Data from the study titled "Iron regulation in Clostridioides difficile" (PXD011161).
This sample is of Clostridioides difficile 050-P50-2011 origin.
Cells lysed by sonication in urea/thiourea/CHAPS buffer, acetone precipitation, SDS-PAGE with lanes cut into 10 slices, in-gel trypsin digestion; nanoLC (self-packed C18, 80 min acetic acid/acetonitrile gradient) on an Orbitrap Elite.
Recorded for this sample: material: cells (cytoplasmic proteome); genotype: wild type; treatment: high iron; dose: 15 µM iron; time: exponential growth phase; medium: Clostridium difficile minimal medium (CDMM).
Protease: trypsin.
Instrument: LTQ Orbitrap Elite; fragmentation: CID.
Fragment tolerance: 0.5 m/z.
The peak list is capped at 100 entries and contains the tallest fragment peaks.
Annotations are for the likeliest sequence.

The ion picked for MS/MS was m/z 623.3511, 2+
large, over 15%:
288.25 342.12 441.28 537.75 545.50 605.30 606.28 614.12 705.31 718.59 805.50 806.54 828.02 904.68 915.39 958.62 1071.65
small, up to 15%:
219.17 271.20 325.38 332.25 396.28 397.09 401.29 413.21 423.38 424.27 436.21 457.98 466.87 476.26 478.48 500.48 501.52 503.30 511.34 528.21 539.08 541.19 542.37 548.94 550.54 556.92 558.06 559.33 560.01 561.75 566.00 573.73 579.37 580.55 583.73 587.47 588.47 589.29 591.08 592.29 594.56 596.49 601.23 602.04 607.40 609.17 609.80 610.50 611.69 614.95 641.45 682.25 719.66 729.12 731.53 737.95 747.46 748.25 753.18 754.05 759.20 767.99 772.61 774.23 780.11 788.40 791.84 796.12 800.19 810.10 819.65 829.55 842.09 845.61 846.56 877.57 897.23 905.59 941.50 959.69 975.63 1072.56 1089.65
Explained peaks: 288.25 (y2); 401.29 (y3); 500.48 (y4); 718.59 (y5); 805.50 (y6); 904.68 (y7); 975.63 (y8); 1089.65 (y9); 545.50 (y9 2+); 342.12 (b4); 441.28 (b5); 528.21 (b6); 958.62 (b9); 1071.65 (b10); 788.40 (y6-NH3); 423.38 (b5-H2O); 424.27 (b5-NH3); 511.34 (b6-NH3); 941.50 (b9-NH3); 614.12 (p-H2O 2+); 719.66 (y5 isotope); 806.54 (y6 isotope); 905.59 (y7 isotope); 959.69 (b9 isotope); 1072.56 (b10 isotope)
Potential peptides:
  GVNAVSW[Dioxidation]VLIR [90%]
Formula: C56H92N16O16 | Monoisotopic mass: 1244.6877 Da | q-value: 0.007 | Observed mass: 1244.688 Da